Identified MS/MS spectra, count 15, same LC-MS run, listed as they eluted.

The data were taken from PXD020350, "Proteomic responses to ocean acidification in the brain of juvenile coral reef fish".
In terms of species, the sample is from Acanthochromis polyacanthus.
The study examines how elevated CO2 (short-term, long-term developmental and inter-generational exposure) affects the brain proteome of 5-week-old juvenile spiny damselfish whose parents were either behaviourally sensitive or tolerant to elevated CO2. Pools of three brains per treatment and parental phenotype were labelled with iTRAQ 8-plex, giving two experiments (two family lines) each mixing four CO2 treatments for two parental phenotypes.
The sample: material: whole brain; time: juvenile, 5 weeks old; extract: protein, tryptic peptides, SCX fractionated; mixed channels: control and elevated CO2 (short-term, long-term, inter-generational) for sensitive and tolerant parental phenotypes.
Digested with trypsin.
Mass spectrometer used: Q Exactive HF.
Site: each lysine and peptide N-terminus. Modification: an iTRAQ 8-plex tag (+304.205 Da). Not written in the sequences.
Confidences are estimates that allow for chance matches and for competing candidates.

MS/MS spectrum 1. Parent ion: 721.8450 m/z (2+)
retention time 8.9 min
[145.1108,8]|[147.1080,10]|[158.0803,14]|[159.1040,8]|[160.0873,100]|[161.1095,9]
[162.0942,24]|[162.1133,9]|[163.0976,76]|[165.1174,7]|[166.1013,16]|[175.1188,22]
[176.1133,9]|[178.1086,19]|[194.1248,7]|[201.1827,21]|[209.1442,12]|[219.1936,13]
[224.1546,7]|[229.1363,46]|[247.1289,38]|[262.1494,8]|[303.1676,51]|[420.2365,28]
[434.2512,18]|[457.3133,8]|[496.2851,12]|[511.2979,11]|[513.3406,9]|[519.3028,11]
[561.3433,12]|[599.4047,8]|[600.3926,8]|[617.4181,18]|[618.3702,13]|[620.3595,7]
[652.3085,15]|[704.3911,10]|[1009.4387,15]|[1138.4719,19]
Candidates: {"EAGGGDSMTASR": "high, 90%"}
Share of listed intensity explained: 10%
Organism: Acanthochromis polyacanthus
Identified fragments:
175.1188,y1
262.1494,y2
652.3085,y6
434.2512,b1
1009.4387,b8

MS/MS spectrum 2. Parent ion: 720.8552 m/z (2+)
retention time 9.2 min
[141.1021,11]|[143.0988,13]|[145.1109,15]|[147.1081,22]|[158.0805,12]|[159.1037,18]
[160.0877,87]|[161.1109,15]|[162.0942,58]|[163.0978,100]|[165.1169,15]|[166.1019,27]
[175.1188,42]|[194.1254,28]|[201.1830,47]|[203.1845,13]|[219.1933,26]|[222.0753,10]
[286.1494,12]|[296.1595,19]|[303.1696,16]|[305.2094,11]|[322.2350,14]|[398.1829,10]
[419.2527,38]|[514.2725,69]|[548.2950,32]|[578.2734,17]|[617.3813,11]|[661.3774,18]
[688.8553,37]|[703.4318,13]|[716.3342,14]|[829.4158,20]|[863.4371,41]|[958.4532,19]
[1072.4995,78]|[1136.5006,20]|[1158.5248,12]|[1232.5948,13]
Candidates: {"NELSDM[Oxidation]QQR": "very high, 99%"}
Share of listed intensity explained: 33%
Organism: Acanthochromis polyacanthus
Identified fragments:
175.1188,y1
578.2734,y4
419.2527,b1
548.2950,b2
661.3774,b3
863.4371,b5
286.1494,y2-NH3
514.2725,y4-CH4SO
829.4158,y7-CH4SO
958.4532,y8-CH4SO
688.8553,precursor-CH4SO++
305.2094,tag ion

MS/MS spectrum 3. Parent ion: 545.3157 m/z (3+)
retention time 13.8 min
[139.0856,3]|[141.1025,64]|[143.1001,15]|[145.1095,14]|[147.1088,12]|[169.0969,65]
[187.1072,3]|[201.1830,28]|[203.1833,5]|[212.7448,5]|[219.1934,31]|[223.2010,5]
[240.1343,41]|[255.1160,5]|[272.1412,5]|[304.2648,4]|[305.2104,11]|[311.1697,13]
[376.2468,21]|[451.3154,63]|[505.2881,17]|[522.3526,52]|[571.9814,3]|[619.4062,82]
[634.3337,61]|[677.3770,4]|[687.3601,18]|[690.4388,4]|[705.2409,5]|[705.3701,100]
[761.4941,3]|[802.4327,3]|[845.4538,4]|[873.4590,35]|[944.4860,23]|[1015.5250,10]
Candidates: {"AEEAPAAAPAK": "very high, 99%"}
Share of listed intensity explained: 83%
Identified fragments:
451.3154,y1
522.3526,y2
619.4062,y3
690.4388,y4
761.4941,y5
376.2468,b1
505.2881,b2
634.3337,b3
705.3701,b4
802.4327,b5
873.4590,b6
944.4860,b7
1015.5250,b8
687.3601,b4-H2O
677.3770,a4
141.1025,int. AP-CO
169.0969,int. AP
240.1343,int. APA
311.1697,int. APAA
305.2104,tag ion

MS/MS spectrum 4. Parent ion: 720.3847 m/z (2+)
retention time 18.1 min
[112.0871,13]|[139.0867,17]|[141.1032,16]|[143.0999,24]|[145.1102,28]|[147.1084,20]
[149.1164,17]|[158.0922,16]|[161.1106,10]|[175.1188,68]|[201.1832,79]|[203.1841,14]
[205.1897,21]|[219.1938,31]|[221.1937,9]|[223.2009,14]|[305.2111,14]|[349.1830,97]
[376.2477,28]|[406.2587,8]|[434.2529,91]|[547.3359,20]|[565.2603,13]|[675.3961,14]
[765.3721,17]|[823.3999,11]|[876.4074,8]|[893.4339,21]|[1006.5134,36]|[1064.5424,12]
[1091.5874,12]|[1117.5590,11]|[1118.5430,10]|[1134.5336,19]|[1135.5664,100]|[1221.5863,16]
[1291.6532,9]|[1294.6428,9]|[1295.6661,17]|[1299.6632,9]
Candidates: {"EIQSITDSSR": "very high, 99%"}
Share of listed intensity explained: 45%
Identified fragments:
175.1188,y1
349.1830,y3
565.2603,y5
765.3721,y7
893.4339,y8
1006.5134,y9
434.2529,b1
547.3359,b2
675.3961,b3
1091.5874,b7
158.0922,y1-NH3
876.4074,y8-NH3
406.2587,a1
112.0871,imm. R-NH3
305.2111,tag ion

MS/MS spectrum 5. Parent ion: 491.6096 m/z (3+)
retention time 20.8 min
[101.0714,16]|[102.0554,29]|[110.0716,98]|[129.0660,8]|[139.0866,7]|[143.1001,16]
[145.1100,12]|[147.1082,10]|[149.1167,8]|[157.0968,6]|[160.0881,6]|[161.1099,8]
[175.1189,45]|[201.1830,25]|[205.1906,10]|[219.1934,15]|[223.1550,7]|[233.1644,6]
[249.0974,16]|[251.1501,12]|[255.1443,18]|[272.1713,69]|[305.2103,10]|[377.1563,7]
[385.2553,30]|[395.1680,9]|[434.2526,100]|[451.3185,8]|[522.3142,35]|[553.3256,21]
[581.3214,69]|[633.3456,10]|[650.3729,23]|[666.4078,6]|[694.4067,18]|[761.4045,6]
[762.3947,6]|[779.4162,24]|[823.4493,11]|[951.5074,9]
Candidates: {"EFIEQHLPR": "very high, 99%"}
Share of listed intensity explained: 81%
Organism: Acanthochromis polyacanthus
Identified fragments:
175.1189,y1
272.1713,y2
385.2553,y3
522.3142,y4
650.3729,y5
779.4162,y6
434.2526,b1
581.3214,b2
694.4067,b3
823.4493,b4
951.5074,b5
255.1443,y2-NH3
633.3456,y5-NH3
761.4045,y6-H2O
762.3947,y6-NH3
553.3256,a2
666.4078,a3
223.1550,int. HL-CO
251.1501,int. HL
377.1563,int. EQH-H2O
395.1680,int. EQH
101.0714,imm. Q
102.0554,imm. E
110.0716,imm. H
305.2103,tag ion

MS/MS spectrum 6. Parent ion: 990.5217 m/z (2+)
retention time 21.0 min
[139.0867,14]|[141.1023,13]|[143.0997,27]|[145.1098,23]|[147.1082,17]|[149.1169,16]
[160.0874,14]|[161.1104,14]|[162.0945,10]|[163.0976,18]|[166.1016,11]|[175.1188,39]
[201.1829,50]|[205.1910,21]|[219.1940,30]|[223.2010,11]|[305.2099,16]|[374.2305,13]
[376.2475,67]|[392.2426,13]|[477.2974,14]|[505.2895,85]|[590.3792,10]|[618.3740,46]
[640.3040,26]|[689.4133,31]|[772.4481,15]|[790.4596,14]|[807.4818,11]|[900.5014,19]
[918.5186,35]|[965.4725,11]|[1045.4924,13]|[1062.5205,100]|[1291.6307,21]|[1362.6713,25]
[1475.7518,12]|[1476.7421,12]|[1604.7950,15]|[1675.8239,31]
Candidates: {"AEIATQPPVEGSYSAR": "very high, 99%"}
Share of listed intensity explained: 62%
Identified fragments:
175.1188,y1
640.3040,y6
965.4725,y9
1062.5205,y10
1291.6307,y12
1362.6713,y13
1475.7518,y14
1604.7950,y15
376.2475,b1
505.2895,b2
618.3740,b3
689.4133,b4
790.4596,b5
918.5186,b6
1045.4924,y10-NH3
772.4481,b5-H2O
900.5014,b6-H2O
477.2974,a2
590.3792,a3
305.2099,tag ion

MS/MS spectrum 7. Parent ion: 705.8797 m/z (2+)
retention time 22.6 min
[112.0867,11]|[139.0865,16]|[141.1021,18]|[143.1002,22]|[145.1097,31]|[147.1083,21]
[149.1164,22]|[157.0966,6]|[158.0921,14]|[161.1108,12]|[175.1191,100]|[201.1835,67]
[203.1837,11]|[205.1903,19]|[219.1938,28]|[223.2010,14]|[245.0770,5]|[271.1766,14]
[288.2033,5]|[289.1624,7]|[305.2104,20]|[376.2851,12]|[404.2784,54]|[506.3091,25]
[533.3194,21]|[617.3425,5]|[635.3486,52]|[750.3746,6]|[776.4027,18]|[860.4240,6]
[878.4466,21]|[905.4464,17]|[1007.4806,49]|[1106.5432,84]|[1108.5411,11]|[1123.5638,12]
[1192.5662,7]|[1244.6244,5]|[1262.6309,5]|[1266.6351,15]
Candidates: {"VEQDEFALR": "very high, 99%"}
Share of listed intensity explained: 62%
Identified fragments:
175.1191,y1
288.2033,y2
506.3091,y4
635.3486,y5
750.3746,y6
878.4466,y7
1007.4806,y8
404.2784,b1
533.3194,b2
776.4027,b4
905.4464,b5
1123.5638,b7
158.0921,y1-NH3
271.1766,y2-NH3
617.3425,y5-H2O
860.4240,y7-H2O
1106.5432,b7-NH3
376.2851,a1
245.0770,int. DE
112.0867,imm. R-NH3
305.2104,tag ion

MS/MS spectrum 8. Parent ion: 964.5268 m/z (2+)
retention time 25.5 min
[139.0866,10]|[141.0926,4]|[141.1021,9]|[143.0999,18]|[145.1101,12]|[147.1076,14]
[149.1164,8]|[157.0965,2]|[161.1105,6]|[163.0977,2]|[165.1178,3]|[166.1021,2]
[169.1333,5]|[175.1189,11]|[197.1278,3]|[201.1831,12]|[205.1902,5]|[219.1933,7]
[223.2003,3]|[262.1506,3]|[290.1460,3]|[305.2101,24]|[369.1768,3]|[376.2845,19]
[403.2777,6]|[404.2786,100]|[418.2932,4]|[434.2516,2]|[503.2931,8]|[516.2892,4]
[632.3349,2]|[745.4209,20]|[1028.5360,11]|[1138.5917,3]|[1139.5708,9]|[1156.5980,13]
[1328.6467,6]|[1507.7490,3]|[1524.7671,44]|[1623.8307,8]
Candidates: {"VPVGDQPADIESQIR": "very high, 99%"}
Share of listed intensity explained: 68%
Identified fragments:
175.1189,y1
503.2931,y4
632.3349,y5
745.4209,y6
1028.5360,y9
1156.5980,y10
1328.6467,y12
1524.7671,y14
404.2786,b1
1138.5917,y10-H2O
1139.5708,y10-NH3
1507.7490,y14-NH3
1623.8307,b13-NH3
376.2845,a1
157.0965,int. VG
169.1333,int. PV-CO
197.1278,int. PV
369.1768,int. PVGD
305.2101,tag ion

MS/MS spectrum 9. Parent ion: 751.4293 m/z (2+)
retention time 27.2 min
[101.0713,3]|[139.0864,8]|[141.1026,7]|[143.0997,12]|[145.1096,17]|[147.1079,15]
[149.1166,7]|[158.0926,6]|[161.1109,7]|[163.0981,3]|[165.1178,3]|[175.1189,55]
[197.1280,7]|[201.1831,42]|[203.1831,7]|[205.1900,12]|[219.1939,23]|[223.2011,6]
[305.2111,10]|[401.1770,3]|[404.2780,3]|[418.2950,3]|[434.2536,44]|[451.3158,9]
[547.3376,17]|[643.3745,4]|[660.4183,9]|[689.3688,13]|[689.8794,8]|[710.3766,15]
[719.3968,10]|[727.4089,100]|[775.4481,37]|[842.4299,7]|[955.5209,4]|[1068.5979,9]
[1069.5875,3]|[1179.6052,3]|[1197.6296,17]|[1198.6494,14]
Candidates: {"ELLDPVIQDR": "very high, 99%"}
Share of listed intensity explained: 56%
Identified fragments:
175.1189,y1
727.4089,y6
842.4299,y7
955.5209,y8
1068.5979,y9
434.2536,b1
547.3376,b2
660.4183,b3
775.4481,b4
158.0926,y1-NH3
401.1770,y3-NH3
710.3766,y6-NH3
197.1280,int. PV
101.0713,imm. Q
305.2111,tag ion

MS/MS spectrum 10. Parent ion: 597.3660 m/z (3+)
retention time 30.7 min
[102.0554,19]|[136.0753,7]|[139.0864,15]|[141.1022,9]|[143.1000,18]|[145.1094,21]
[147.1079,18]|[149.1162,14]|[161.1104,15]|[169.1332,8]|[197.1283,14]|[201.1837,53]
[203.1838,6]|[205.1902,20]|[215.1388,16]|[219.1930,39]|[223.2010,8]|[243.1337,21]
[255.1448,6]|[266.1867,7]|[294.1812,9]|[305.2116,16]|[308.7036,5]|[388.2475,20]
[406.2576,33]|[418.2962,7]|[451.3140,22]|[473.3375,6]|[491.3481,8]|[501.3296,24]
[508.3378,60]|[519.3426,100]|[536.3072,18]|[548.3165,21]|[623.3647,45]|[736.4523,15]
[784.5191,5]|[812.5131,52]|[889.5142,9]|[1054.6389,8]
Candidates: {"TLPPVLELDGK": "very high, 99%"}
Share of listed intensity explained: 60%
Organism: Acanthochromis polyacanthus
Identified fragments:
451.3140,y1
508.3378,y2
623.3647,y3
736.4523,y4
406.2576,b1
519.3426,b2
812.5131,b5
1054.6389,b7
501.3296,b2-H2O
491.3481,a2
784.5191,a5
169.1332,int. PV-CO
197.1283,int. PV
215.1388,int. LE-CO
243.1337,int. LE
294.1812,int. PPV
536.3072,int. PPVLE
102.0554,imm. E
305.2116,tag ion

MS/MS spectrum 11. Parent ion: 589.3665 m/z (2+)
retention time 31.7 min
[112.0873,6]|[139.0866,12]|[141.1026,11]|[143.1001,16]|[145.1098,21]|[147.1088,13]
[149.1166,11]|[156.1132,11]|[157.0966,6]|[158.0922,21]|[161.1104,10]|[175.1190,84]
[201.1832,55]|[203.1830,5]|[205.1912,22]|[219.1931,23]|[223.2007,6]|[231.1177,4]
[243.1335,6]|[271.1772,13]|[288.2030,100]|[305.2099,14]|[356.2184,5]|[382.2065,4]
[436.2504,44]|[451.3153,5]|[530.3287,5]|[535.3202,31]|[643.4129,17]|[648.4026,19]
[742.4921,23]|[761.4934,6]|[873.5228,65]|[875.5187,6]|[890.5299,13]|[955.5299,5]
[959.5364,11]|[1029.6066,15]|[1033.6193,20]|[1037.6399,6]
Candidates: {"MVLLELR": "very high, 99%"}
Share of listed intensity explained: 50%
Identified fragments:
175.1190,y1
288.2030,y2
530.3287,y4
643.4129,y5
436.2504,b1
535.3202,b2
648.4026,b3
761.4934,b4
890.5299,b5
158.0922,y1-NH3
271.1772,y2-NH3
243.1335,int. LE
356.2184,int. LLE
112.0873,imm. R-NH3
305.2099,tag ion

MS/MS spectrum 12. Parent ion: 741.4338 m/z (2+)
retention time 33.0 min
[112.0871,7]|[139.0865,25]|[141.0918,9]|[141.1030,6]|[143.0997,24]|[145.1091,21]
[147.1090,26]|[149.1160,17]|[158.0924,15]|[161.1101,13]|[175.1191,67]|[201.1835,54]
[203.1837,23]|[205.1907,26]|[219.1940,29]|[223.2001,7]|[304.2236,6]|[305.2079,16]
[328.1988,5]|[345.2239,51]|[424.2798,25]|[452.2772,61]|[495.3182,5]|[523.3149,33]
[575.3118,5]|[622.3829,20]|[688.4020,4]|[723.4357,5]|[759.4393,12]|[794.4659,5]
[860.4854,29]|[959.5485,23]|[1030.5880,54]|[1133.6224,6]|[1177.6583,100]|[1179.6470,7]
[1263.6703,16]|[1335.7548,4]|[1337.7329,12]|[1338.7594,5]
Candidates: {"FAVTALTEGLR": "very high, 99%"}
Share of listed intensity explained: 49%
Identified fragments:
175.1191,y1
345.2239,y3
575.3118,y5
688.4020,y6
759.4393,y7
860.4854,y8
959.5485,y9
1030.5880,y10
452.2772,b1
523.3149,b2
622.3829,b3
723.4357,b4
794.4659,b5
158.0924,y1-NH3
328.1988,y3-NH3
424.2798,a1
495.3182,a2
112.0871,imm. R-NH3

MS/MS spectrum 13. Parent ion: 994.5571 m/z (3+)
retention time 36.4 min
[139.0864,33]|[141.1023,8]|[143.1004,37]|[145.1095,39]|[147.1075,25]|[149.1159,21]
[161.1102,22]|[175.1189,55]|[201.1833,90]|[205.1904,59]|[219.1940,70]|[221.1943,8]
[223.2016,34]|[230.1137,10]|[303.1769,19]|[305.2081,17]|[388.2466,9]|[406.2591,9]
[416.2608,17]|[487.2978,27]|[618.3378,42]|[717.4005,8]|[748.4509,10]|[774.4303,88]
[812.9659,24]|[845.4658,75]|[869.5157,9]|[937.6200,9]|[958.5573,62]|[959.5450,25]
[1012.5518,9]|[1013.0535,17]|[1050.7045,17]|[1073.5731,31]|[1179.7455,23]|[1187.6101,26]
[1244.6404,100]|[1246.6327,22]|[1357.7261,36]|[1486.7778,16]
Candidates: {"TKVIESTQELGNDLAGVMALQR": "very high, 99%"}
Share of listed intensity explained: 59%
Organism: Acanthochromis polyacanthus
Identified fragments:
175.1189,y1
303.1769,y2
416.2608,y3
487.2978,y4
618.3378,y5
717.4005,y6
774.4303,y7
845.4658,y8
958.5573,y9
1073.5731,y10
1187.6101,y11
1244.6404,y12
1357.7261,y13
1486.7778,y14
406.2591,b1
937.6200,b3
1050.7045,b4
1179.7455,b5
748.4509,b8++
812.9659,b9++
869.5157,b10++
1012.5518,b13++
230.1137,int. TQ
1013.0535,b13++ iso1

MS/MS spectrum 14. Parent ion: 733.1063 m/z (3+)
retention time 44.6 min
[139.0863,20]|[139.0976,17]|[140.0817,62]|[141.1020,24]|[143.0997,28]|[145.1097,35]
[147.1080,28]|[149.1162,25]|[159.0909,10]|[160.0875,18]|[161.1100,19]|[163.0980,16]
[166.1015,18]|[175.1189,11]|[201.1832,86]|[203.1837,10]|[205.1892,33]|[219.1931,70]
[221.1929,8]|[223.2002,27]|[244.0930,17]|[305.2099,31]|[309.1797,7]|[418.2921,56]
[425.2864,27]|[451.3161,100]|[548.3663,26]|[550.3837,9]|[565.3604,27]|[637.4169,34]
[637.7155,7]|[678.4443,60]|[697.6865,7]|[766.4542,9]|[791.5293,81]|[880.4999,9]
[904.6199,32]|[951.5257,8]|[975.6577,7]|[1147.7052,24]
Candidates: {"IFLIIADGVANESVK": "very high, 99%"}
Share of listed intensity explained: 44%
Identified fragments:
451.3161,y1
550.3837,y2
637.4169,y3
766.4542,y4
880.4999,y5
951.5257,y6
418.2921,b1
565.3604,b2
678.4443,b3
791.5293,b4
904.6199,b5
975.6577,b6
1147.7052,b8
244.0930,int. ADG
305.2099,tag ion

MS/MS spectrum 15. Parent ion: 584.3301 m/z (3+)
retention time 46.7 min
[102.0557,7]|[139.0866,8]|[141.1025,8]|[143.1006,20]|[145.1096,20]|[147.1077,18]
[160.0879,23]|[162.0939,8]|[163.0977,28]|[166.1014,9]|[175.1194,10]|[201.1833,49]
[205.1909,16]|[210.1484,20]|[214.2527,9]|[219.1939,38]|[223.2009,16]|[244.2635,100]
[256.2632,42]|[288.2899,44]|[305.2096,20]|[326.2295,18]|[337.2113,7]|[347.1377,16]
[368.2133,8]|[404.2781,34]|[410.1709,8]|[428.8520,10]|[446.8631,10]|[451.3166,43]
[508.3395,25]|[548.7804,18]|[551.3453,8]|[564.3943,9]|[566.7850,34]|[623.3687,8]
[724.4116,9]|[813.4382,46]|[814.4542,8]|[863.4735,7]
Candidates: {"VFFDITTDGK": "very high, 99%"}
Share of listed intensity explained: 24%
Organism: Acanthochromis polyacanthus
Identified fragments:
451.3166,y1
508.3395,y2
623.3687,y3
724.4116,y4
404.2781,b1
551.3453,b2
813.4382,b4
410.1709,int. FFD
305.2096,tag ion